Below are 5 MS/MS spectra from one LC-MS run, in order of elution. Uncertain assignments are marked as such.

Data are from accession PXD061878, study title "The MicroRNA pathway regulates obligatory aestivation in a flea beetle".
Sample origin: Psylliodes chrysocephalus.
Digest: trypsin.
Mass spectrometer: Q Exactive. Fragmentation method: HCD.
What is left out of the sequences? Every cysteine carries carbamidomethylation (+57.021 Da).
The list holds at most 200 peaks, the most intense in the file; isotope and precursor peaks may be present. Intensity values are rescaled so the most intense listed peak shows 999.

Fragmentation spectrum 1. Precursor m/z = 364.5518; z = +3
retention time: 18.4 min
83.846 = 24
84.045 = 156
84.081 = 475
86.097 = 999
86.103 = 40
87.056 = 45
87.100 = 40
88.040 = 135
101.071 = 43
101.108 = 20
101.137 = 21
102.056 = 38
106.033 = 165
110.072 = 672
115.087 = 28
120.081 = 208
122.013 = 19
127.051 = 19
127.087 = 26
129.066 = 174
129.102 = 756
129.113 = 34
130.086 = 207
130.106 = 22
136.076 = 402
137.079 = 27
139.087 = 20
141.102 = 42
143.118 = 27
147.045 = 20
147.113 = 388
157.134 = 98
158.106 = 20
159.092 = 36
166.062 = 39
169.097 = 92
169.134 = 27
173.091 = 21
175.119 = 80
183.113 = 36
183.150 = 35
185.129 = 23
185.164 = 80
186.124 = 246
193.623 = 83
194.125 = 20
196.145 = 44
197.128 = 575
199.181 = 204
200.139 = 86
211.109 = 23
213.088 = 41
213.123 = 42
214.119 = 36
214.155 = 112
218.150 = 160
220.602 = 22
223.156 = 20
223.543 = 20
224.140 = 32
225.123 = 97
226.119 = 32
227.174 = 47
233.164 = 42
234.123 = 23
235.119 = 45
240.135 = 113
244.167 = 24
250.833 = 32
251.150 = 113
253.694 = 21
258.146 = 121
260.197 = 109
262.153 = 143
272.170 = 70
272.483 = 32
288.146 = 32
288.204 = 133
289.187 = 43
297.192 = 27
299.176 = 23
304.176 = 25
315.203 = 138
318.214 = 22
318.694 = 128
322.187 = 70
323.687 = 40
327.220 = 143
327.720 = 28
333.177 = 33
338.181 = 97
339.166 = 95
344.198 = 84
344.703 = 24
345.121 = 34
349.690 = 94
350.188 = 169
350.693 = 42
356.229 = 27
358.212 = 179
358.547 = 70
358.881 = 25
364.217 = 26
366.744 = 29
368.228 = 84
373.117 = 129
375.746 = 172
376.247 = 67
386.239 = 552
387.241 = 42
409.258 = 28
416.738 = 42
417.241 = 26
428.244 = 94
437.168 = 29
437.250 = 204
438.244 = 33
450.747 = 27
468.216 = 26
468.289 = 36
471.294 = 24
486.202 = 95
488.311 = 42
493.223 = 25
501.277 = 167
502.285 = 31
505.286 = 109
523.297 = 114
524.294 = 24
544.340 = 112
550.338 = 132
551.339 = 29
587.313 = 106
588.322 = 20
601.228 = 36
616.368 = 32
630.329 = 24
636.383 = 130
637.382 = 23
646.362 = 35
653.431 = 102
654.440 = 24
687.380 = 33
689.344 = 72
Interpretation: QINVIHPAAK via the M+1 peak [99%]
Neutral mass: 1090.634 Da (M+1 peak)
Peak identities: y1 = 147.113 | y2 = 218.150 | y3 = 289.187 | y4 = 386.239 | y4++ = 193.623 | y5 = 523.297 | y5++ = 262.153 | y6 = 636.383 | y6++ = 318.694 | y7++ = 368.228 | b8++ = 437.250 | y1-H2O = 129.102 | y1-NH3 = 130.086 | y2-H2O = 200.139 | y8-NH3++ = 416.738 | b2-H2O = 224.140 | b2-NH3 = 225.123 | b3-H2O = 338.181 | b3-NH3 = 339.166 | b5-H2O = 550.338 | b6-H2O++ = 344.198 | b8-H2O++ = 428.244 | a1 = 101.071 | a2 = 214.155 | prec-H2O+++ = 358.212 | prec+++ = 364.217 | int(PAA) = 240.135 | immonium Q-NH3 = 84.045 | immonium K-NH3 = 84.081 | immonium L/I = 86.097 | immonium N = 87.056 | immonium K = 101.108 | immonium H = 110.072 | immonium L/I 13C = 87.100 | y1-H2O 13C = 130.106 | y4++ 13C = 194.125 | b6-H2O++ 13C = 344.703 | prec-H2O+++ 13C = 358.547 | prec-H2O+++ 13C2 = 358.881 | y4 13C = 387.241 | y8-NH3++ 13C = 417.241 | b5-H2O 13C = 551.339 | y6 13C = 637.382

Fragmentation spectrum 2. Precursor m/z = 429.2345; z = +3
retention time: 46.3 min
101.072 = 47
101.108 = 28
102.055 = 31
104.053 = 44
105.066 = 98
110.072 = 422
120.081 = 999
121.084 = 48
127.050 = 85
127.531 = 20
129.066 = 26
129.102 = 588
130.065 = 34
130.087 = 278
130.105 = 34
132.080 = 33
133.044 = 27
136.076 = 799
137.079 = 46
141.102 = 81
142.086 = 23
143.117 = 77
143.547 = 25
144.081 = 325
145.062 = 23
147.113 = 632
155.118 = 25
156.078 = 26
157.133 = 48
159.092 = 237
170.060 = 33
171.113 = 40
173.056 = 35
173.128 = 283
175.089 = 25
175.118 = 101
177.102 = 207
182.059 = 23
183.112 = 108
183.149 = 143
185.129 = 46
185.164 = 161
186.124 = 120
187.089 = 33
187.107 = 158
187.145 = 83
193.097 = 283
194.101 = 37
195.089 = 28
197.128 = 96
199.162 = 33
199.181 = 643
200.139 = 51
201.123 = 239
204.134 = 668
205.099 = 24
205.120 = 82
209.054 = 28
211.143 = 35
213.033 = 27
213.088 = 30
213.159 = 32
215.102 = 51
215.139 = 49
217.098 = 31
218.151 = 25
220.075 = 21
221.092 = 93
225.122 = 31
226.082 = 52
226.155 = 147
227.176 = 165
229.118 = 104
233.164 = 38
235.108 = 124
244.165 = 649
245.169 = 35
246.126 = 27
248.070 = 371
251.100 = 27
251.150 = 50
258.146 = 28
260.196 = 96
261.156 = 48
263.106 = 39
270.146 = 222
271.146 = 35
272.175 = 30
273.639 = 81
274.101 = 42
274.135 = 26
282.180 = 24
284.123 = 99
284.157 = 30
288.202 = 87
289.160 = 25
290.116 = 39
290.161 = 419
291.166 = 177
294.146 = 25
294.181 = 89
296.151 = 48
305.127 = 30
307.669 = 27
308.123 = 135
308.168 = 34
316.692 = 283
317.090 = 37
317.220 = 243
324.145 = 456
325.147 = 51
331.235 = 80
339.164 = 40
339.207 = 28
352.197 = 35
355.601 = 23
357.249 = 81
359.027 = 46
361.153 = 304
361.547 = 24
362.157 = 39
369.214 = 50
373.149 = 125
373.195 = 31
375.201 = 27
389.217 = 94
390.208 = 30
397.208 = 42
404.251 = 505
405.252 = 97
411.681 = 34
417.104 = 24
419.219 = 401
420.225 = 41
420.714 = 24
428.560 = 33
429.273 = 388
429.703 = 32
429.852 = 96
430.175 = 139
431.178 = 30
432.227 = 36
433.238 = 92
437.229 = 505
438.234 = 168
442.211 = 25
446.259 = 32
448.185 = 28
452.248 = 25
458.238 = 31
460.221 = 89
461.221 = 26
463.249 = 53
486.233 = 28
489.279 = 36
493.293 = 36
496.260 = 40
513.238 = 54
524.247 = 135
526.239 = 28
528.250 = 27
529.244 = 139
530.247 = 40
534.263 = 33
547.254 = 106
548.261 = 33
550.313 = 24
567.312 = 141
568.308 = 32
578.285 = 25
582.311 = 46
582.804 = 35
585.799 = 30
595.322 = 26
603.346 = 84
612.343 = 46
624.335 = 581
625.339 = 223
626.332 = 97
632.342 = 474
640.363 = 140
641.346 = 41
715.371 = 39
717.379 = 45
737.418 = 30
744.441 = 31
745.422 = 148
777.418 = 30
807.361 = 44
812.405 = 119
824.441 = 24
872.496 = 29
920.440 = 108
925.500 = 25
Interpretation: SCLVSLGYSIGK via the M+2 peak [90%]
Neutral mass: 1284.682 Da (M+2 peak)
Peak identities: y1 = 147.113 | y2 = 204.134 | y3 = 317.220 | y4 = 404.251 | y5 = 567.312 | y5++ = 284.157 | y6 = 624.335 | y7 = 737.418 | y7++ = 369.214 | y8 = 824.441 | b2 = 248.070 | b3 = 361.153 | b4 = 460.221 | b5 = 547.254 | y1-H2O = 129.102 | y1-NH3 = 130.087 | y2-H2O = 186.124 | y2-NH3 = 187.107 | b4-H2O = 442.211 | b5-H2O = 529.244 | a2 = 220.075 | a4 = 432.227 | prec+++ = 428.560 | int(SLG) = 258.146 | int(GYS-H2O) = 290.116 | int(GYS) = 308.123 | immonium K = 101.108 | immonium C(cam) = 133.044 | immonium Y = 136.076 | y1-H2O 13C = 130.105 | immonium Y 13C = 137.079 | b3 13C = 362.157 | y4 13C = 405.252 | b4 13C = 461.221 | b5-H2O 13C = 530.247 | b5 13C = 548.261 | y6 13C = 625.339

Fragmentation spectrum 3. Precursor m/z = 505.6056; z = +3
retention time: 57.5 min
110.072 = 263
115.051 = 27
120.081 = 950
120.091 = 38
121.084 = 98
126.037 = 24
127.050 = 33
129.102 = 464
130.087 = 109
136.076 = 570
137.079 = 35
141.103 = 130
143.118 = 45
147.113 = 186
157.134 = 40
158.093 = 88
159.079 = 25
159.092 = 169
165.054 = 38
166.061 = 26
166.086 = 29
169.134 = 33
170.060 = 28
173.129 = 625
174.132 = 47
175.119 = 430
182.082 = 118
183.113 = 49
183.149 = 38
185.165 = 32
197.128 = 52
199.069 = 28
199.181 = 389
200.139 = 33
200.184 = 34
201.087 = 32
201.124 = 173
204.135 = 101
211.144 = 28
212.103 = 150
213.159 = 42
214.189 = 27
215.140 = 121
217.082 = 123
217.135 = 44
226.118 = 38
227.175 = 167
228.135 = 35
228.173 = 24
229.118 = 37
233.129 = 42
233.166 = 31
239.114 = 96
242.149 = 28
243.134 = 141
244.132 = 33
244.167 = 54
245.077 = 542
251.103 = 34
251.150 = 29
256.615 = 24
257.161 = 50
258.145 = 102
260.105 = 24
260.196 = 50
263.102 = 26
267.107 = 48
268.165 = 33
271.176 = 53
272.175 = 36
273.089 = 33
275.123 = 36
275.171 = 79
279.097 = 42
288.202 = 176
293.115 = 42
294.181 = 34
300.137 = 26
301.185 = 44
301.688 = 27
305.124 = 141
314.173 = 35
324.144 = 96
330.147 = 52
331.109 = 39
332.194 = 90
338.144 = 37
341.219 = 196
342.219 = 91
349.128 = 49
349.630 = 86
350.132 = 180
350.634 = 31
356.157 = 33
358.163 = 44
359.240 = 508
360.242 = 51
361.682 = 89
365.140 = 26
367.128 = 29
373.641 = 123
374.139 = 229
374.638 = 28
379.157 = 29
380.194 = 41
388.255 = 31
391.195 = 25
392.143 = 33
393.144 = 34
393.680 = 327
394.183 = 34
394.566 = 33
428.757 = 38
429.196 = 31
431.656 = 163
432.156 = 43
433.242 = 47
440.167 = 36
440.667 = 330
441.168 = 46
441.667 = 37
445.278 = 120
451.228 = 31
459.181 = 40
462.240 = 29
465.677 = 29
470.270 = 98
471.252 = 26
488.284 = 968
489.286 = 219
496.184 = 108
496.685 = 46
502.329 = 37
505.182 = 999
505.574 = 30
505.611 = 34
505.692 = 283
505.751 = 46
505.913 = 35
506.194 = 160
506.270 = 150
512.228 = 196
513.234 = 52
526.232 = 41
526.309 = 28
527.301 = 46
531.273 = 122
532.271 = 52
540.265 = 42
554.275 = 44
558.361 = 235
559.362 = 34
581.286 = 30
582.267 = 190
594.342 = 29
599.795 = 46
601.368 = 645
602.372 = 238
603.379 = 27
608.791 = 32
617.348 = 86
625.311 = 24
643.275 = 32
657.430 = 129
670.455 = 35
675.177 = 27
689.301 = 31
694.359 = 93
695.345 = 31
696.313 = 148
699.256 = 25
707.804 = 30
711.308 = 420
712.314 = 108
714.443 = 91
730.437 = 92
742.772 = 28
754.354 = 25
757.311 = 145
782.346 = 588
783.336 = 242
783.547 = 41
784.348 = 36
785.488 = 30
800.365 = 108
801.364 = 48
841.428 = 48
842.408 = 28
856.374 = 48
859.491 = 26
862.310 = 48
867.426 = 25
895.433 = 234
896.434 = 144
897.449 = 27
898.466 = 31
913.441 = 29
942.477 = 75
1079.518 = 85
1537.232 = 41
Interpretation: ENEKNGQLNVLQK via the M+1 peak [80%] or none of these [20%]
Neutral mass: 1513.795 Da (M+1 peak)
Peak identities: y1 = 147.113 | y2 = 275.171 | y3 = 388.255 | y4++ = 244.167 | y5 = 601.368 | y5++ = 301.185 | y6 = 714.443 | b7 = 800.365 | b8 = 913.441 | y1-H2O = 129.102 | y1-NH3 = 130.087 | y2-H2O = 257.161 | y2-NH3 = 258.145 | b7-H2O = 782.346 | b7-NH3 = 783.336 | b8-H2O = 895.433 | y5++ 13C = 301.688 | y5 13C = 602.372 | y5 13C2 = 603.379 | b7 13C = 801.364 | b8-H2O 13C = 896.434

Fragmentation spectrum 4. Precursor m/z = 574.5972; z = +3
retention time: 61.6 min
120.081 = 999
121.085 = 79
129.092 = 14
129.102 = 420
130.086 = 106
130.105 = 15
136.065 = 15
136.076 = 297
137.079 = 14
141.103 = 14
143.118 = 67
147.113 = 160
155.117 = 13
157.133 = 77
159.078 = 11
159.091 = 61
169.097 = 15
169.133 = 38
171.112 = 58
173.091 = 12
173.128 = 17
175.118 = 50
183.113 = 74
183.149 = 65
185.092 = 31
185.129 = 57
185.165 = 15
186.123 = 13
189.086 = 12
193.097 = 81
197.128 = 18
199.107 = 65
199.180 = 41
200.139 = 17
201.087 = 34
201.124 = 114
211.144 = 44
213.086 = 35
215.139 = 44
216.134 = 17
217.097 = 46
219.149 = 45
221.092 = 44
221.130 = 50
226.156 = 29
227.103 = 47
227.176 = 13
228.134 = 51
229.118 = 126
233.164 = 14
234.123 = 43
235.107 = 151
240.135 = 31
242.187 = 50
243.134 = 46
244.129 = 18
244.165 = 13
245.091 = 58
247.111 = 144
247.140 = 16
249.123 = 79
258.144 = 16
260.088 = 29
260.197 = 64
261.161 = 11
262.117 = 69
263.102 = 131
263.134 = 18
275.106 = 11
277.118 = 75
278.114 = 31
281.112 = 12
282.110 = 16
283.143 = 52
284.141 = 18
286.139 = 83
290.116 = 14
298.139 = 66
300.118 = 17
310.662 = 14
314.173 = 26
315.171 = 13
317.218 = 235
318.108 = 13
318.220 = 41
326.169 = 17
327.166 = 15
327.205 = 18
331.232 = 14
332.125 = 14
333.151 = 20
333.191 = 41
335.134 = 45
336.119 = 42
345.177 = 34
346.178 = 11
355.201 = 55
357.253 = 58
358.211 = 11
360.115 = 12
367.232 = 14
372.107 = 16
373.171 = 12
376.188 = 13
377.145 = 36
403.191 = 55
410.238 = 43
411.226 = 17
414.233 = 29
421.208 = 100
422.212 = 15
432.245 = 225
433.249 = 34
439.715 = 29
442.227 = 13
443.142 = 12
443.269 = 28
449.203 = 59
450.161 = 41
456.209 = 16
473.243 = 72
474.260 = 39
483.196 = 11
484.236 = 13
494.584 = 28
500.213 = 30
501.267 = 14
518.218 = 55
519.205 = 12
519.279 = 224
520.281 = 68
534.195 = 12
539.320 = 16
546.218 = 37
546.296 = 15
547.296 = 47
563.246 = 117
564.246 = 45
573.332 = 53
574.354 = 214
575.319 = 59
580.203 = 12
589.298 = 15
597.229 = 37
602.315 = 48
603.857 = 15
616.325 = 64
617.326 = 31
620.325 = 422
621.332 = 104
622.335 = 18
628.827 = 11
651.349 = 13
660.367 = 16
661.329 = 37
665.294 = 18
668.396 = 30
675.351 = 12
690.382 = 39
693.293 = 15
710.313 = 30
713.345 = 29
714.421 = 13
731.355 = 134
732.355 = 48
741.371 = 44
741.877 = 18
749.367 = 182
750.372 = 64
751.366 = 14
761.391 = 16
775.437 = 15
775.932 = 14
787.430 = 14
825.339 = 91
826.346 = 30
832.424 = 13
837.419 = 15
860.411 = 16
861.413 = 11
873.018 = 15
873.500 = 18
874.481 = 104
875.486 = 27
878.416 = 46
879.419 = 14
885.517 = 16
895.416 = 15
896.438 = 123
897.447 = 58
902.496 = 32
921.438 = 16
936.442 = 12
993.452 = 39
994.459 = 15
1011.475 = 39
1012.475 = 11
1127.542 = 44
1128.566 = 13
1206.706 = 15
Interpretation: LDGYNFDFETSN(+0.98)GIK via the M+1 peak [90%]
Neutral mass: 1720.770 Da (M+1 peak)
Peak identities: y1 = 147.113 | y2 = 260.197 | y3 = 317.218 | y4 = 432.245 | y5 = 519.279 | y6 = 620.325 | y6++ = 310.662 | y7 = 749.367 | y8 = 896.438 | b2 = 229.118 | b3 = 286.139 | b4 = 449.203 | b5 = 563.246 | b6 = 710.313 | b7 = 825.339 | y1-H2O = 129.102 | y1-NH3 = 130.086 | y2-H2O = 242.187 | y4-H2O = 414.233 | y5-H2O = 501.267 | y6-H2O = 602.315 | y7-H2O = 731.355 | y8-H2O++ = 439.715 | y9-H2O = 993.452 | b5-NH3 = 546.218 | b6-NH3 = 693.293 | a2 = 201.124 | a3 = 258.144 | a4 = 421.208 | int(GI-CO) = 143.118 | int(GI) = 171.112 | int(TS) = 189.086 | int(GY-CO) = 193.097 | int(GY) = 221.092 | int(NF-CO) = 234.123 | int(FD-CO) = 235.107 | int(FE-CO) = 249.123 | int(SN(+0.98)G) = 260.088 | int(NF) = 262.117 | int(FD) = 263.102 | int(FE) = 277.118 | int(YN) = 278.114 | int(GYN) = 335.134 | int(DGY) = 336.119 | int(SN(+0.98)GI) = 373.171 | int(NFD) = 377.145 | int(DGYN) = 450.161 | immonium F = 120.081 | immonium Y = 136.076 | immonium F 13C = 121.085 | y1-H2O 13C = 130.105 | immonium Y 13C = 137.079 | y3 13C = 318.220 | a4 13C = 422.212 | y4 13C = 433.249 | y5 13C = 520.281 | b5 13C = 564.246 | y6 13C = 621.332 | y6 13C2 = 622.335 | y7-H2O 13C = 732.355 | y7 13C = 750.372 | b7 13C = 826.346 | y8 13C = 897.447 | y9-H2O 13C = 994.459

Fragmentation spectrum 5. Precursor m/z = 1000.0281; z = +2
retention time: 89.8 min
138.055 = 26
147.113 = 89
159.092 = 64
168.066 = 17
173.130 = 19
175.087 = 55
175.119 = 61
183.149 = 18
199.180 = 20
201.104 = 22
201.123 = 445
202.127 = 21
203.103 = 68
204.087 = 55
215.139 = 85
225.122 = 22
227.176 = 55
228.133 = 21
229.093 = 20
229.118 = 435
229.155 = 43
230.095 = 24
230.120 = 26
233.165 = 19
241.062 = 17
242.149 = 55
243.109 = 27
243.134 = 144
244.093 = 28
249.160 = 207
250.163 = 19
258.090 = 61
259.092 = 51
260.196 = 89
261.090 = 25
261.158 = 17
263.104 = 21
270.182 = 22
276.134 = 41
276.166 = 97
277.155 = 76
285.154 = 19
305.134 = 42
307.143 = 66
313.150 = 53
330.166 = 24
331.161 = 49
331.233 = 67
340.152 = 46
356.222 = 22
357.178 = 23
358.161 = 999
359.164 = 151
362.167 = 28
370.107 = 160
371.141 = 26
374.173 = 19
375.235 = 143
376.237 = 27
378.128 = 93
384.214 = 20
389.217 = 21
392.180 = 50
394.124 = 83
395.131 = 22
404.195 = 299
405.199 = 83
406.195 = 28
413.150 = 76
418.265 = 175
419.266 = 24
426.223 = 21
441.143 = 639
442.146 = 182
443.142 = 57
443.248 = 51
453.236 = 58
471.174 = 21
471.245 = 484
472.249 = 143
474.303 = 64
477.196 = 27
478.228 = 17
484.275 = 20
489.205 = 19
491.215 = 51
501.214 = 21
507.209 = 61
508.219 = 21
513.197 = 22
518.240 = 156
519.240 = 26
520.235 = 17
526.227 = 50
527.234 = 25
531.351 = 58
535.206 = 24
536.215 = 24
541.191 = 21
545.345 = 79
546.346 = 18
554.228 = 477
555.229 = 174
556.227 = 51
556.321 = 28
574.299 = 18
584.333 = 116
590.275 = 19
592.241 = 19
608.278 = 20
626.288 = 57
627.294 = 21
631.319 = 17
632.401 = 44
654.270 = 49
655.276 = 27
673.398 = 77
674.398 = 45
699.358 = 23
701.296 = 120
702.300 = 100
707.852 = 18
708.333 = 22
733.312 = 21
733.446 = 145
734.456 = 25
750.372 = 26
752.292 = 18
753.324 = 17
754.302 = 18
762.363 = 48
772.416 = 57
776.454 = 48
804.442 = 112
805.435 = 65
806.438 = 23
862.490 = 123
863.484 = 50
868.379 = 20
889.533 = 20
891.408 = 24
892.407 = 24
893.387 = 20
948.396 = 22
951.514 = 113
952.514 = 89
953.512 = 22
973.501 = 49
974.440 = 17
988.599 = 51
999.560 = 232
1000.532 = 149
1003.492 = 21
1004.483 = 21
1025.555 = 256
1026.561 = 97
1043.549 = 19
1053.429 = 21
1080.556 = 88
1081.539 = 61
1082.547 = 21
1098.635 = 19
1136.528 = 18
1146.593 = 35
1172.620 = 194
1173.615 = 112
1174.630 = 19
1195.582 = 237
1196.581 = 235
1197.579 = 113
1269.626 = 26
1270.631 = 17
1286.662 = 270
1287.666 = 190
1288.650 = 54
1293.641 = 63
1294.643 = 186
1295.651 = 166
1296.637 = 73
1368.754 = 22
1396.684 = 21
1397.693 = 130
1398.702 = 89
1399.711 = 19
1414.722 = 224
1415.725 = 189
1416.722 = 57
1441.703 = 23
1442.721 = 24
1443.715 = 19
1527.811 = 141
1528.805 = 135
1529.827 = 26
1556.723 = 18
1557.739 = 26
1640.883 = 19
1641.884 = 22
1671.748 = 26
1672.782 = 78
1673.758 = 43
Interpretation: DIELLQNFYETTLSALK via the M+1 peak [99%]
Neutral mass: 1998.042 Da (M+1 peak)
Peak identities: y1 = 147.113 | y2 = 260.196 | y3 = 331.233 | y4 = 418.265 | y5 = 531.351 | y6 = 632.401 | y7 = 733.446 | y8 = 862.490 | y9 = 1025.555 | y10 = 1172.620 | y11 = 1286.662 | y12 = 1414.722 | y13 = 1527.811 | y14 = 1640.883 | b2 = 229.118 | b3 = 358.161 | b4 = 471.245 | b5 = 584.333 | b8 = 973.501 | y11-NH3 = 1269.626 | y12-NH3 = 1397.693 | y12-NH3++ = 699.358 | b3-H2O = 340.152 | b4-H2O = 453.236 | a2 = 201.123 | a3 = 330.166 | a4 = 443.248 | int(LL-CO) = 199.180 | int(TT) = 203.103 | int(TL) = 215.139 | int(IE-H2O) = 225.122 | int(LL) = 227.176 | int(LQ) = 242.149 | int(QN) = 243.109 | int(IE) = 243.134 | int(ELLQ) = 484.275 | int(NFYE) = 554.228 | a2 13C = 202.127 | b2 13C = 230.120 | b3 13C = 359.164 | y4 13C = 419.266 | b4 13C = 472.249 | int(NFYE) 13C = 555.229 | y9 13C = 1026.561 | y10 13C = 1173.615 | y11-NH3 13C = 1270.631 | y11 13C = 1287.666 | y12-NH3 13C = 1398.702 | y12-NH3 13C2 = 1399.711 | y12 13C = 1415.725 | y12 13C2 = 1416.722 | y13 13C = 1528.805 | y14 13C = 1641.884